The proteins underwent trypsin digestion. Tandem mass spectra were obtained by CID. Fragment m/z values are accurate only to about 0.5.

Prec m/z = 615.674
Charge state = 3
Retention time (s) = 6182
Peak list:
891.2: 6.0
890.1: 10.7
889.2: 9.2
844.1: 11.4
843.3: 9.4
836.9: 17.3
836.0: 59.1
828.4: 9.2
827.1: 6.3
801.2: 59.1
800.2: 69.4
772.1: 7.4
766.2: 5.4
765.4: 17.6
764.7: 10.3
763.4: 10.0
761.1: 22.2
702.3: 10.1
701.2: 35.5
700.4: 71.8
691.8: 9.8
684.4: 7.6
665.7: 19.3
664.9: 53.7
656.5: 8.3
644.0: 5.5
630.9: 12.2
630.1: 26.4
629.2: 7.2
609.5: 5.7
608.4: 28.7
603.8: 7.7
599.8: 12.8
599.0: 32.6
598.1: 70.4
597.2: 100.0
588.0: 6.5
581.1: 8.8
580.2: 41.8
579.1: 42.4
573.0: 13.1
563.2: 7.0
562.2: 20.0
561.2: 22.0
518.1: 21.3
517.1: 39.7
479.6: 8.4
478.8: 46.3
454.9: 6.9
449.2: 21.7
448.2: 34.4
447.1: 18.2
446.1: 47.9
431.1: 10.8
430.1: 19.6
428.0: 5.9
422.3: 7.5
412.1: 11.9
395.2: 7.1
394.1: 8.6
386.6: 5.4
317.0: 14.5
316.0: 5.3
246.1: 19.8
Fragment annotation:
y2 +AR 246.1
y3 +A 317.0
y4 +E 446.1
y5 +A 517.1
y6 +I 630.1
y7 +M 761.1
y8 +Q 889.2
y11²⁺ +AAI 573.0
y12²⁺ +L 629.2
b5 588.0
b7 +LA 772.1
b8 +A 843.3
b8²⁺ 422.3
b9²⁺ +I 478.8
b11²⁺ +QM 608.4
b12²⁺ +I 664.9
b13²⁺ +A 700.4
b14²⁺ +E 764.7
b15²⁺ +A 800.2
b16²⁺ +A 836.0
y4-H2O 428.0
y4 M+1 447.1
y6 M+1 630.9
Best candidate: QAQFLLAAIQMIAEAAR
How sure: high
Modifications: none | Intensity explained: 44% | Cleavages seen: 12 of 16 | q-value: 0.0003 | Neutral mass: 1844.000 Da | Residues the ladder does not order: Q1-L5